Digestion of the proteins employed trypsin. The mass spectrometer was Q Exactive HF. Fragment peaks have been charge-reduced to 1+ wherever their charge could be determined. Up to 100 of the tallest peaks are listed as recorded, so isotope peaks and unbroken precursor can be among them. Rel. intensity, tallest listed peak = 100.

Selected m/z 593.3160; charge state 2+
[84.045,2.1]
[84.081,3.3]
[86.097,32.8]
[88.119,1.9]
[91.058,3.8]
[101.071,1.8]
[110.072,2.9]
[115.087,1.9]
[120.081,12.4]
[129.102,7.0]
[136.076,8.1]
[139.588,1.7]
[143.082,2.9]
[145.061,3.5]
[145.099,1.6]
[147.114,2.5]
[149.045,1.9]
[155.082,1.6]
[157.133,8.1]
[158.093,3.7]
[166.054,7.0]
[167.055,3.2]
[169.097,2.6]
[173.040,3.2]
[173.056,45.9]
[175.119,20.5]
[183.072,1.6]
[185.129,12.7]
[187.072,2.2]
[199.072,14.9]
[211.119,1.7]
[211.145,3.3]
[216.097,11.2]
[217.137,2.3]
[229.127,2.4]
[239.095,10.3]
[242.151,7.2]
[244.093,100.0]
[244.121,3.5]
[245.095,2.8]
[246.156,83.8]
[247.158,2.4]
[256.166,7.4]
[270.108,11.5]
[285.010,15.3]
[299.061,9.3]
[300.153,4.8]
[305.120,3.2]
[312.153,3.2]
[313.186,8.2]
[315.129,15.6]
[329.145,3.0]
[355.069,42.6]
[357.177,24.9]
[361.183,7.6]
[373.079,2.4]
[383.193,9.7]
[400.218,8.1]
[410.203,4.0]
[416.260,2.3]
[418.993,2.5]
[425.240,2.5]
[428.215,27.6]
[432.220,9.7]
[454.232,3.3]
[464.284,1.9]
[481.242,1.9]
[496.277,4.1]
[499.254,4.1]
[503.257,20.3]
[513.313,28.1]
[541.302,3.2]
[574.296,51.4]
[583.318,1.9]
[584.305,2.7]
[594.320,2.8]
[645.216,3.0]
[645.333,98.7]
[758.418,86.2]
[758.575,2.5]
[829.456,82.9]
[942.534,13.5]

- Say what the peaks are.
  175.119: y1, 246.156: y2, 361.183: y3, 432.220: y4, 503.257: y5, 574.296: y6, 645.333: y7, 758.418: y8, 829.456: y9, 942.534: y10, 173.056: b2, 244.093: b3, 357.177: b4, 428.215: b5, 541.302: b6, 158.093: y1-NH3, 229.127: y2-NH3, 410.203: b5-H2O, 145.061: a2, 216.097: a3, 400.218: a5, 584.305: precursor-H2O++, 115.087: int. AA-CO, 143.082: int. AA, 157.133: int. AL-CO, 185.129: int. AL, 187.072: int. AD, 242.151: int. GAL, 256.166: int. ALA, 313.186: int. GALA, 329.145: int. AAAD, 86.097: L/I immonium, 245.095: b3 13C, 247.158: y2 13C

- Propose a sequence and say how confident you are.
  DGALALAAAADAR - high

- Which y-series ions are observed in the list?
  y1, y2, y3, y4, y5, y6, y7, y8, y9 and y10.